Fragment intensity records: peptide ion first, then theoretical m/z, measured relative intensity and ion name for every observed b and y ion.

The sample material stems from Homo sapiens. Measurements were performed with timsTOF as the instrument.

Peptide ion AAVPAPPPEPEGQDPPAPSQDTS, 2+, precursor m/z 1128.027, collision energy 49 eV
339.2027 (100) (b4)
830.4407 (59) (b9)
450.1831 (56) (y4)
634.2679 (51) (y6)
1014.4374 (41) (y10)
899.4105 (40) (y9)
1621.7856 (39) (b17)
1199.5175 (38) (y12)
537.2151 (33) (y5)
1356.6431 (24) (b14)
410.2398 (23) (b5)
802.3577 (20) (y8)

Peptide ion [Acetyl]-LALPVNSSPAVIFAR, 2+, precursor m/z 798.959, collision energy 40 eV
860.4988 (100) (y8)
437.2758 (97) (b4)
1257.6949 (63) (y12)
1160.6422 (49) (y11)
340.2231 (46) (b3)
1370.7791 (42) (y13)

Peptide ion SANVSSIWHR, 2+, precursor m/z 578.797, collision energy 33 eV
459.2198 (100) (b5)
659.3359 (91) (b7)
785.4053 (89) (y6)
884.4737 (85) (y7)
312.1779 (72) (y2)
273.1194 (66) (b3)
498.2572 (55) (y3)
698.3733 (51) (y5)
611.3412 (26) (y4)
998.5167 (23) (y8)
1069.5537 (20) (y9)

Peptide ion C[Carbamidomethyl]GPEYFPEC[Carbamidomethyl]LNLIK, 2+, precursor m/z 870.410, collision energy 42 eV
986.5339 (100) (y8)
1133.6023 (86) (y9)
444.1548 (73) (b4)
315.1122 (69) (b3)
760.4386 (56) (y6)
754.2865 (43) (b6)
487.3239 (42) (y4)
607.2181 (36) (b5)
1296.6656 (19) (y10)

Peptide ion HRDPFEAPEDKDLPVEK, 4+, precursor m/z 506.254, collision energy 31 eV
391.6826 (100) (b6^2)
472.2766 (92) (y4)
540.2489 (89) (b9^2)
585.3607 (86) (y5)
782.3580 (75) (b6)
375.2238 (72) (y3)
700.3876 (66) (y6)
414.7449 (62) (y7^2)
597.7623 (61) (b10^2)
409.1942 (59) (b3)
1169.6049 (52) (y10)
585.3061 (46) (y10^2)
853.3951 (40) (b7)
943.5095 (35) (y8)
653.3154 (32) (b5)
719.3233 (24) (b12^2)
427.2012 (15) (b7^2)
506.2470 (9) (b4)
950.4479 (8) (b8)

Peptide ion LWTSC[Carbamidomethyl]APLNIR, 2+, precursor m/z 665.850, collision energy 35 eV
612.3828 (100) (y5)
930.4825 (64) (y8)
300.1707 (53) (b2)
683.4199 (32) (y6)
843.4506 (26) (y7)
1031.5303 (25) (y9)
401.2183 (21) (b3)
488.2504 (19) (b4)
648.2810 (17) (b5)
515.3300 (14) (y4)
719.3181 (13) (b6)
288.2030 (9) (y2)
816.3709 (3) (b7)

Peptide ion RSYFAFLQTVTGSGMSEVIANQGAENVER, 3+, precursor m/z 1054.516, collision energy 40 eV
646.3155 (100) (y5)
1073.5355 (63) (b20^2)
774.3741 (59) (y7)
924.4313 (59) (y18^2)
1195.5845 (58) (y23^2)
1038.0170 (56) (b19^2)
1299.6652 (56) (y12)
758.3832 (55) (b14^2)
403.2299 (50) (y3)
758.3735 (50) (y14^2)
1200.5967 (47) (y11)
517.2729 (46) (y4)
772.3777 (43) (b6)
1213.6365 (43) (b10)
885.4617 (42) (b7)
1087.5127 (38) (y10)
1024.4893 (37) (y20^2)
717.3526 (35) (y6)
902.4326 (31) (y8)
1016.4756 (18) (y9)
600.8020 (18) (y11^2)
1459.7031 (18) (y27^2)
1013.5203 (16) (b8)
1458.7375 (16) (b13)